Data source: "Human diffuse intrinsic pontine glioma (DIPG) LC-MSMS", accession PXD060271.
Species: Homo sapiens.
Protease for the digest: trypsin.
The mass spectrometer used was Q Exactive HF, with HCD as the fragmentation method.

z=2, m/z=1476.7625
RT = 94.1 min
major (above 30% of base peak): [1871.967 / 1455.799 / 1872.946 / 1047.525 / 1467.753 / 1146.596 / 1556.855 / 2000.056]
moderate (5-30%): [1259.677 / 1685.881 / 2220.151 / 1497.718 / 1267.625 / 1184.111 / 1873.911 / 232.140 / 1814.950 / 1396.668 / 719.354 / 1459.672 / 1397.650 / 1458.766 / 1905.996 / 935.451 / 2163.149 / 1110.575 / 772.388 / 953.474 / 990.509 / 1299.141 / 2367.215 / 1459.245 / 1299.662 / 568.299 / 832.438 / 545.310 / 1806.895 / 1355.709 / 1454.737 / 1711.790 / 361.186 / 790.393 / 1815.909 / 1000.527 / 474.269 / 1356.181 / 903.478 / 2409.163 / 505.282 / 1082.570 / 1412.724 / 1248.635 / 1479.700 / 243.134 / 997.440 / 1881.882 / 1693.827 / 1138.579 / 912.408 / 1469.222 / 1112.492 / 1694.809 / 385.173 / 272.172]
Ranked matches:
  ELLTEFGYKGEETPVIVGSALC[Propionamide]ALEGR (prob. 90%)
Modified residues: propionamide on C22; Elemental formula: C131H210N32O43S; Calculated mass: 2951.4950 Da; Precursor error: +5.2 ppm; Matched intensity: 75%; Bond coverage: 23 of 26; Observed mass: 2951.510 Da; Order taken from the database: E1-L2, P14-V15, G26-R27
What each peak is:
y18 1871.97
y14 1455.80
y10 1047.53
parent-H2O 2+ 1467.75
y11 1146.60
y15 1556.86
y19 2000.06
y12 1259.68
y16 1685.88
y21 2220.15
b13 1497.72
b11 1267.63
y22 2+ 1184.11
y2 232.14
y17 1814.95
b12 1396.67
y6 719.35
b17 1906.00
b8-H2O 935.45
y20 2163.15
y21 2+ 1110.58
b7-H2O 772.39
b8 953.47
y9 990.51
y24 2+ 1299.14
y22 2367.22
b5-H2O 568.30
y7 832.44
y5 545.31
b16 1806.90
y25 2+ 1355.71
y3 361.19
b7 790.39
y19 2+ 1000.53
y4 474.27
y8 903.48
y23 2+ 1248.64
b13-H2O 1479.70
b2 243.13
b15 1693.83
b10 1138.58